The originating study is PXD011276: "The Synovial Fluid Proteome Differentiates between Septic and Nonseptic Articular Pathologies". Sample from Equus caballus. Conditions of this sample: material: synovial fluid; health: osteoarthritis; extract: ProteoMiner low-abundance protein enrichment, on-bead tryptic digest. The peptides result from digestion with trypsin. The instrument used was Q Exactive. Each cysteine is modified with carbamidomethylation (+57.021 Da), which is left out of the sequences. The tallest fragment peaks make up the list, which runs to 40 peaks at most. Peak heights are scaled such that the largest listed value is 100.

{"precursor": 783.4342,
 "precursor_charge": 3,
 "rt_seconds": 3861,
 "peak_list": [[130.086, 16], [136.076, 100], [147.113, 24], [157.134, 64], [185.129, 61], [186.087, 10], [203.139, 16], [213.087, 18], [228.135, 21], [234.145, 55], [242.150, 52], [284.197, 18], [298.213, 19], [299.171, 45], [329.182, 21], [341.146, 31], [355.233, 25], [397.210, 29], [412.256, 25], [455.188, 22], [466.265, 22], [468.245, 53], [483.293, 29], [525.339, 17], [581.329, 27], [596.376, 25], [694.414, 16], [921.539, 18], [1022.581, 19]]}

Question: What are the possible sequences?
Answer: AIIQGLLPDQNYTVQLIAYSK [very strong, 99%]

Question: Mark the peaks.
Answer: 136.08 imm(Y), 157.13 a2, 185.13 b2, 234.15 y2, 468.25 y4, 242.15 IQ internal, 299.17 IQG internal, 341.15 PDQ internal, 483.29 b5, 397.21 y3, 581.33 y5, 355.23 IIQ internal, 596.38 b6, 412.26 IIQG internal, 147.11 y1, 455.19 PDQN internal, 466.27 b5-NH3, 329.18 TVQ internal, 228.14 VQ internal, 298.21 b3, 1022.58 y9, 921.54 b9, 213.09 PD internal, 284.20 GLL internal, 694.41 y6, 130.09 y1-NH3, 186.09 QG internal

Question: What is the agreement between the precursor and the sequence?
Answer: The computed m/z is 783.4335; the error is therefore +0.9 ppm.

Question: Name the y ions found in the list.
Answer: y1, y2, y3, y4, y5, y6 and y9.